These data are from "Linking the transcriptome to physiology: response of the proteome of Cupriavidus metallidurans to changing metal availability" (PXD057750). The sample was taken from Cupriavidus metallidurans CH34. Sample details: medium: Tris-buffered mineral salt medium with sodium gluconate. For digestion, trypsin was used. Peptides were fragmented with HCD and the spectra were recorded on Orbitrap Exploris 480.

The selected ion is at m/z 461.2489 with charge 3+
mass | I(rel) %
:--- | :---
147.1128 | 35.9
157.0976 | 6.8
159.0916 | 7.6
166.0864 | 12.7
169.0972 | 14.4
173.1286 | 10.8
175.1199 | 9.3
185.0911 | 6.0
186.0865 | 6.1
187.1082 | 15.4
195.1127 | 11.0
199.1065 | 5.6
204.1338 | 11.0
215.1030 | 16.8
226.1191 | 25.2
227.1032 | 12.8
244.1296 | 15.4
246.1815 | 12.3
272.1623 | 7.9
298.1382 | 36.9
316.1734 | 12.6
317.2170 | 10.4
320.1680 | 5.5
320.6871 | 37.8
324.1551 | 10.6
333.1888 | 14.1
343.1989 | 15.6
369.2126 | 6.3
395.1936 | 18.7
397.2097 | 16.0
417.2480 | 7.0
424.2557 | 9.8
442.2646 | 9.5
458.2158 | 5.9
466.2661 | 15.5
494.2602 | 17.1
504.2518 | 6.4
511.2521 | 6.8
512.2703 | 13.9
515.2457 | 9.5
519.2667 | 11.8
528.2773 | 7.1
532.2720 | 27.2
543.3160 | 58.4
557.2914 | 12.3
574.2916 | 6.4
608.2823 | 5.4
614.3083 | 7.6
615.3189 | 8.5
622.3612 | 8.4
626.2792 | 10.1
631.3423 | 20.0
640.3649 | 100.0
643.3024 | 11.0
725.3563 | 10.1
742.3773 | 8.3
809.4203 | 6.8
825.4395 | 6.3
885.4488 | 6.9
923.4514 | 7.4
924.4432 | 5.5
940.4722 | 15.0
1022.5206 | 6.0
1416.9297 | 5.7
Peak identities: 147.11 -> y1, 186.09 -> GQ internal, 187.11 -> a2, 195.11 -> PP internal, 199.11 -> PE-CO internal, 215.10 -> b2, 226.12 -> QP internal, 227.10 -> PE internal, 244.13 -> DK internal, 246.18 -> y2, 272.16 -> y5 2+, 298.14 -> PEA internal, 317.22 -> y3, 320.69 -> y6 2+, 324.16 -> PPE internal, 343.20 -> b3, 395.19 -> PPEA internal, 397.21 -> PEAV internal, 424.26 -> b4-H2O, 442.26 -> b4, 494.26 -> PPEAV internal, 543.32 -> y5, 557.29 -> b5, 614.31 -> b6, 622.36 -> y6-H2O, 640.36 -> y6, 725.36 -> b7-NH3, 742.38 -> b7, 825.44 -> y8, 923.45 -> y9-NH3, 940.47 -> y9, 1022.52 -> y10-NH3
Peptide candidates:
#1 VDKVN(+0.98)GQPPEAVK - firm, 99%
Modified residues: deamidation on N5
Calculated monoisotopic mass: 1380.7249 Da
Error: -0.0 ppm
Bonds covered: 10 of 12
Protein: Transcription termination factor Rho (rho, Q1LLG2)
Protein positions: 116-128
Taxon: Cupriavidus metallidurans